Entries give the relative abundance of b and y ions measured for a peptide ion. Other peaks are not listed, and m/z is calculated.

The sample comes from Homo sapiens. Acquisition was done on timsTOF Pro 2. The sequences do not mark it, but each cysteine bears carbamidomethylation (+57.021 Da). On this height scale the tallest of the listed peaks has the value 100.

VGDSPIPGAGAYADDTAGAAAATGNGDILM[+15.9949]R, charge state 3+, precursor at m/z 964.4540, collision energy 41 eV
(359.16,26) (b(4));(435.24,43) (y(3));
(456.21,28) (b(5));(496.75,94) (y(9)^2);
(532.26,55) (y(10)^2);(567.78,87) (y(11)^2);
(569.29,78) (b(6));(663.35,83) (y(5));
(720.37,90) (y(6));(723.37,23) (b(8));
(794.40,65) (b(9));(810.89,93) (y(17)^2);
(834.41,53) (y(7));(851.43,35) (b(10));
(891.44,59) (y(8));(922.46,100) (b(11));
(992.48,93) (y(9));(1020.97,81) (y(21)^2);
(1063.52,95) (y(10));(1085.53,38) (b(12));
(1134.56,30) (y(11));(1162.03,50) (y(25)^2);
(1205.59,12) (y(12));(1271.59,58) (b(14));
(1386.62,48) (b(15))

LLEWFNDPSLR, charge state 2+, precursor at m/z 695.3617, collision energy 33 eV
(227.18,61) (b(2));(356.22,49) (b(3));
(375.24,72) (y(3));(472.29,53) (y(4));
(542.30,41) (b(4));(587.31,76) (y(5));
(689.37,75) (b(5));(701.36,62) (y(6));
(848.43,100) (y(7));(918.44,21) (b(7));
(1034.51,68) (y(8));(1163.55,44) (y(9))

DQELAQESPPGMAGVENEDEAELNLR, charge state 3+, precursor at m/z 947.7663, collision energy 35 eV
(244.09,49) (b(2));(288.20,34) (y(2));
(373.14,89) (b(3));(402.25,68) (y(3));
(486.22,37) (b(4));(515.33,38) (y(4));
(557.26,73) (b(5));(644.37,70) (y(5));
(666.31,40) (y(11)^2);(685.32,39) (b(6));
(715.41,34) (y(6));(715.84,37) (y(12)^2);
(744.35,41) (y(13)^2);(779.87,44) (y(14)^2);
(814.36,49) (b(7));(844.45,39) (y(7));
(845.39,50) (y(15)^2);(873.90,62) (y(16)^2);
(901.39,65) (b(8));(922.43,21) (y(17)^2);
(959.48,76) (y(8));(970.95,89) (y(18)^2);
(998.44,35) (b(9));(1014.47,100) (y(19)^2);
(1078.99,7) (y(20)^2);(1088.52,31) (y(9));
(1095.50,6) (b(10));(1143.02,29) (y(21)^2);
(1178.54,27) (y(22)^2);(1202.56,6) (y(10));
(1283.56,29) (b(12));(1331.61,26) (y(11));
(1354.59,7) (b(13));(1411.62,6) (b(14));
(1510.68,39) (b(15));(1558.73,6) (y(14))

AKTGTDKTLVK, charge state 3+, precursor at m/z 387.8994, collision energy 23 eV
(200.14,9) (b(2));(246.18,13) (y(2));
(294.71,17) (y(5)^2);(301.19,9) (b(3));
(352.22,17) (y(6)^2);(358.21,7) (b(4));
(359.27,15) (y(3));(402.22,19) (b(8)^2);
(402.74,13) (y(7)^2);(431.26,29) (y(8)^2);
(458.76,17) (b(9)^2);(459.26,10) (b(5));
(460.31,27) (y(4));(481.78,100) (y(9)^2);
(508.29,17) (b(10)^2);(545.83,20) (y(10)^2);
(574.28,36) (b(6));(588.41,24) (y(5));
(702.38,17) (b(7));(703.43,24) (y(6));
(803.43,2) (b(8));(804.48,10) (y(7));
(861.50,15) (y(8));(916.51,12) (b(9));
(962.55,8) (y(9))

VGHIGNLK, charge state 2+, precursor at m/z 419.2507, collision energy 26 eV
(260.20,82) (y(2));(294.16,46) (b(3));
(374.24,38) (y(3));(407.24,58) (b(4));
(431.26,52) (y(4));(544.35,100) (y(5));
(578.30,71) (b(6));(681.40,29) (y(6));
(691.39,53) (b(7));(738.43,44) (y(7))

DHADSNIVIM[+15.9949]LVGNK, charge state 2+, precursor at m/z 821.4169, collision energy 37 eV
(253.09,74) (b(2));(318.18,58) (y(3));
(324.13,91) (b(3));(439.16,45) (b(4));
(526.19,33) (b(5));(530.33,41) (y(5));
(640.23,34) (b(6));(677.37,26) (y(6));
(753.32,66) (b(7));(790.45,85) (y(7));
(852.38,15) (b(8));(889.52,48) (y(8));
(965.47,100) (b(9));(1116.64,57) (y(10));
(1225.59,15) (b(11));(1318.70,26) (y(12));
(1324.66,32) (b(12));(1389.74,26) (y(13))

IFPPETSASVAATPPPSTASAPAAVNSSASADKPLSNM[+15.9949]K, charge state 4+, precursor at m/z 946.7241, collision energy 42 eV
(408.19,100) (y(3));(417.23,67) (y(7)^2);
(705.36,41) (y(6));(782.89,93) (y(15)^2);
(818.40,40) (y(16)^2);(833.45,24) (y(7));
(843.42,23) (b(8));(948.48,22) (y(8));
(981.48,79) (y(20)^2);(1017.00,35) (y(21)^2);
(1029.53,14) (b(10));(1100.56,22) (b(11));
(1159.57,41) (y(24)^2);(1208.09,33) (y(25)^2);
(1256.62,21) (y(26)^2);(1272.65,52) (b(13));
(1351.65,34) (y(13));(1378.18,52) (y(29)^2)

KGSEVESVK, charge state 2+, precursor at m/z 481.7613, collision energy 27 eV
(333.21,45) (y(3));(462.26,34) (y(4));
(501.27,13) (b(5));(561.32,35) (y(5));
(630.31,29) (b(6));(690.37,25) (y(6));
(717.34,37) (b(7));(777.40,36) (y(7));
(816.41,28) (b(8));(834.42,100) (y(8))

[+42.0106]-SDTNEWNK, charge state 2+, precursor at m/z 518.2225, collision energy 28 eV
(245.08,15) (b(2));(346.12,14) (b(3));
(447.24,16) (y(3));(690.32,82) (y(5));
(775.29,10) (b(6));(791.37,100) (y(6));
(889.33,4) (b(7))

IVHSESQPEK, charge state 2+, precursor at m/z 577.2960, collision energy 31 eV
(276.16,73) (y(2));(350.22,100) (b(3));
(373.21,37) (y(3));(437.25,47) (b(4));
(501.27,10) (y(4));(566.29,47) (b(5));
(588.30,39) (y(5));(717.34,58) (y(6));
(781.38,69) (b(7));(804.37,90) (y(7));
(941.43,66) (y(8));(1007.48,52) (b(9));
(1040.50,32) (y(9))